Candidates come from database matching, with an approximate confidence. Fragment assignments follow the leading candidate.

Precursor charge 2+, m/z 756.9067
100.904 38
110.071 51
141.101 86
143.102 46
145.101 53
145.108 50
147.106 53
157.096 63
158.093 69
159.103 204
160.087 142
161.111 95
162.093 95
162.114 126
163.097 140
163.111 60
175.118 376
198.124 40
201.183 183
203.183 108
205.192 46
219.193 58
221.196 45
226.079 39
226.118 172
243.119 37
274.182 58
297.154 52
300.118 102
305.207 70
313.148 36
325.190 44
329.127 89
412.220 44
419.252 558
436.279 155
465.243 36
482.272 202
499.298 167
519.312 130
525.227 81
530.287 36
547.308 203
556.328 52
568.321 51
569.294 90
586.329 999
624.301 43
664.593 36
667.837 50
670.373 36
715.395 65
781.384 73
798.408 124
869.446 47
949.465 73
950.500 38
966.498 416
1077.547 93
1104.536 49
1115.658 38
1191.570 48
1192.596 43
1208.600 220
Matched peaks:
mz,ion
175.118,y1 +R
499.298,y4 +PQV
586.329,y5 +S
798.408,y7 +PD
869.446,y8 +A
966.498,y9 +P
419.252,b1 +(+304.21)-N
547.308,b2 +Q
715.395,b4 +PA
158.093,y1-NH3
482.272,y4-NH3
568.321,y5-H2O
781.384,y7-NH3
949.465,y9-NH3
530.287,b2-NH3
519.312,a2
198.124,int QP-CO
226.118,int QP
297.154,int QPA
300.118,int PDS
313.148,int SPQ
325.190,int PQV
412.220,int SPQV
525.227,int PDSPQ
624.301,int PDSPQV
305.207,intact tag
Putative IDs: {"(+304.21)-NQPAPDSPQVR": "99%"}
Modified residues: an iTRAQ 8-plex tag on the N-terminus | Elemental formula: C57[13C]7H105N20[15N]O21 | Theoretical neutral mass: 1511.7999 Da | Error: -0.7 ppm | Explained intensity: 59% | Precursor neutral mass: 1511.799 Da

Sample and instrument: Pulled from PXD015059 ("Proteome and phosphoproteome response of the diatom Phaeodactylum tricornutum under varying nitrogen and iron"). Species sampled: Phaeodactylum tricornutum. Sample details: material: cells; fraction: fraction 2. Instrument: LTQ Orbitrap Velos.